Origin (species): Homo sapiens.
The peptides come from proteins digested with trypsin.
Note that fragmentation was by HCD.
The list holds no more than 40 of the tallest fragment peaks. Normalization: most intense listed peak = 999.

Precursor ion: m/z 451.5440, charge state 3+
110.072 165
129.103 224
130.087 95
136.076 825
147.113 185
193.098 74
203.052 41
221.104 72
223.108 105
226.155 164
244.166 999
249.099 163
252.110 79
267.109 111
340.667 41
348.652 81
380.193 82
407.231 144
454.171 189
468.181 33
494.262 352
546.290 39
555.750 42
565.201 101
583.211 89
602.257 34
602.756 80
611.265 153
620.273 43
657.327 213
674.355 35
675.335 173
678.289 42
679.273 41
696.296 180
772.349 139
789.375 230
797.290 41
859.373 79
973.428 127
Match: IQ(+0.98)HNSDYSYPK (prob. 99%)
Matched intensity: 77% | From protein: Trafficking protein particle complex subunit 8 (TRAPPC8, Q9Y2L5) | Protein's organism: Homo sapiens | Precursor neutral mass: 1351.610 Da | Order not fixed by the main ion series: N4-S5
Peak annotations:
m/z 147.113: y1
m/z 244.166: y2
m/z 407.231: y3
m/z 494.262: y4
m/z 657.327: y5
m/z 772.349: y6
m/z 973.428: y8
m/z 555.750: y9^2
m/z 620.273: y10^2
m/z 380.193: b3
m/z 696.296: b6
m/z 348.652: b6^2
m/z 129.103: y1-H2O
m/z 130.087: y1-NH3
m/z 226.155: y2-H2O
m/z 611.265: y10-H2O^2
m/z 678.289: b6-H2O
m/z 679.273: b6-NH3
m/z 252.110: HN internal
m/z 267.109: Q(+0.98)H internal
m/z 454.171: HNSD internal
m/z 110.072: H immonium
m/z 136.076: Y immonium